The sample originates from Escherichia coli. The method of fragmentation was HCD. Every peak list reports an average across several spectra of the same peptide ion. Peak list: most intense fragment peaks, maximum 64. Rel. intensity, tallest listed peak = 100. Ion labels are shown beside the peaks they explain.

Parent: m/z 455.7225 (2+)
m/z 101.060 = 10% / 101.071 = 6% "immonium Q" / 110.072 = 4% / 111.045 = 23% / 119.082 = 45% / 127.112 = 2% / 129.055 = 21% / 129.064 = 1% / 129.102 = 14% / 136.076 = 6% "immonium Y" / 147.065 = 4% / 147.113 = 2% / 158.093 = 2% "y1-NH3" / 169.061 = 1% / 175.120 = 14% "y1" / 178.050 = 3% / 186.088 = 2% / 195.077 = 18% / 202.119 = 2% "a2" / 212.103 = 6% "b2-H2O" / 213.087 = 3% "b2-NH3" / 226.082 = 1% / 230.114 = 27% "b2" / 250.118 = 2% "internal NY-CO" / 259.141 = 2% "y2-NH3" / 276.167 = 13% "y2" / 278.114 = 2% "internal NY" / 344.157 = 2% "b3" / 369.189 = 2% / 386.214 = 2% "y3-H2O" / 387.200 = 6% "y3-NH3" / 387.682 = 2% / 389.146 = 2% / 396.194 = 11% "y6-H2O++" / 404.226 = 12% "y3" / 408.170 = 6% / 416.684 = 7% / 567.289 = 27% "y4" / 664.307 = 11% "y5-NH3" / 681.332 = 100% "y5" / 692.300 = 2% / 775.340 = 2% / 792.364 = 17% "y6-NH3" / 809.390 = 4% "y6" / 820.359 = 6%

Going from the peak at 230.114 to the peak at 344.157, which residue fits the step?
Measured gap 114.043 versus residue mass 114.043: a match to asparagine (N).

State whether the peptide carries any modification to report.
No, none to report.

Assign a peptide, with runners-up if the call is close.
TQNYQTR 0.99

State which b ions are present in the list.
b2 and b3.

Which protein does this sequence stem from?
NAD-dependent dihydropyrimidine dehydrogenase subunit PreT (preT, P76440), residues 365 to 371.

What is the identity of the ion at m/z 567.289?
It is y4 at m/z 567.289: the last 4 residues (YQTR), charge 1+.